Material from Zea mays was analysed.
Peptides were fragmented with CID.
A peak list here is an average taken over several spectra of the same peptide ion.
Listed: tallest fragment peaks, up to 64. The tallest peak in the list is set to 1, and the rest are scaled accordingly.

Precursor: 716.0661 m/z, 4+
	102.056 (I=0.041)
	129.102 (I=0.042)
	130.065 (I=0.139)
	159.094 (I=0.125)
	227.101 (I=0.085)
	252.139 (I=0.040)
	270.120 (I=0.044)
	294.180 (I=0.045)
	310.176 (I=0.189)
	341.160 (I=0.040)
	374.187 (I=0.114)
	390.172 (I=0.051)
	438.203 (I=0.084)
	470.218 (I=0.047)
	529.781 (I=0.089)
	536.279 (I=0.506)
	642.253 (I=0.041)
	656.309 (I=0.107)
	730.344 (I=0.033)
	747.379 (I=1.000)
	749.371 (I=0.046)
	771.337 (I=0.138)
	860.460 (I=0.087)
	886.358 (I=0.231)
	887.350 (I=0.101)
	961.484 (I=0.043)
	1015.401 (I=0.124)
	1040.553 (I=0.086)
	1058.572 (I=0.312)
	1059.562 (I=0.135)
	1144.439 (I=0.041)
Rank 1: KPEDWDDEEDGEWTAPTIPNPEYK
Confidence in the match: 99%
Mods: none | Theoretical neutral mass: 2860.2352 Da | Matched intensity: 91% | Organism: Zea mays
Ions assigned:
- 747.379: y6
- 536.279: y4
- 1058.572: y9
- 886.358: b7
- 310.176: y2
- 771.337: b6
- 1059.562: y9 iso1
- 159.094: imm(W)
- 1015.401: b8
- 374.187: y6^2+
- 656.309: b5
- 887.350: b7 iso1
- 529.781: y9^2+
- 860.460: y7
- 1040.553: y9-H2O
- 227.101: b4-NH3^2+
- 438.203: int PNPE
- 390.172: int PEY
- 470.218: b4
- 961.484: y8
- 129.102: y1-H2O
- 1144.439: b9
- 102.056: imm(E)
- 730.344: y6-NH3